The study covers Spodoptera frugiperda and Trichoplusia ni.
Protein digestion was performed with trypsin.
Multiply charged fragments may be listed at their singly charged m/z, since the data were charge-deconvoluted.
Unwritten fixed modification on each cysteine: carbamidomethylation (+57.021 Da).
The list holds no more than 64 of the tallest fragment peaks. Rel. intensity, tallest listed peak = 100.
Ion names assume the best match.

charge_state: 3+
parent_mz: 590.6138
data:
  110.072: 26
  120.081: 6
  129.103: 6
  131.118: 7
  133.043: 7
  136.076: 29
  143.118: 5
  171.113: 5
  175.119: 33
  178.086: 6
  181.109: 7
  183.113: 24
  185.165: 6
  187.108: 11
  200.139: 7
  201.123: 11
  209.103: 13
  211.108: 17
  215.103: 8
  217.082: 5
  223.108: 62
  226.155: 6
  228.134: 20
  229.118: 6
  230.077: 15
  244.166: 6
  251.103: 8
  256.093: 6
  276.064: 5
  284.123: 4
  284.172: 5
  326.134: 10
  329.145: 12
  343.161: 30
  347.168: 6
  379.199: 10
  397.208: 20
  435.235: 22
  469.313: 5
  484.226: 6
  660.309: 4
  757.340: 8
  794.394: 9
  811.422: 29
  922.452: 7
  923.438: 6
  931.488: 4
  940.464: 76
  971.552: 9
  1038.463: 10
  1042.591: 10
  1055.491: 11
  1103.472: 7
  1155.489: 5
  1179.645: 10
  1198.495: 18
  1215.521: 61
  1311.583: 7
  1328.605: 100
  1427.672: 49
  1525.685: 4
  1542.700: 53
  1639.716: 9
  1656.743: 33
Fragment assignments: 175.119 [y1 +R], 435.235 [y3 +PY], 811.422 [y6 +GYR], 940.464 [y7 +E], 1055.491 [y8 +D], 1215.521 [y9 +C], 1328.605 [y10 +I], 1427.672 [y11 +V], 1542.700 [y12 +D], 1656.743 [y13 +N], 228.134 [b2 +LN], 343.161 [b3 +D], 794.394 [y6-17], 922.452 [y7-18], 923.438 [y7-17], 1038.463 [y8-17], 1198.495 [y9-17], 1311.583 [y10-17], 1525.685 [y12-17], 1639.716 [y13-17], 211.108 [b2-17], 326.134 [b3-17], 200.139 [a2], 187.108 [internal DV-28], 215.103 [internal DV], 230.077 [internal ND], 276.064 [internal CD], 329.145 [internal NDV], 133.043 [Imm-C(cam)], 136.076 [Imm-Y]
Proposed peptide: LNDVICDEGYRPYR - 0.99
Elemental formula: C76H116N22O25S | Monoisotopic mass: 1768.8203 Da | Precursor mass error: -0.4 ppm | Explained intensity: 68% | Bonds covered: 10 of 13 | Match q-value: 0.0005 | Neutral mass: 1768.820 Da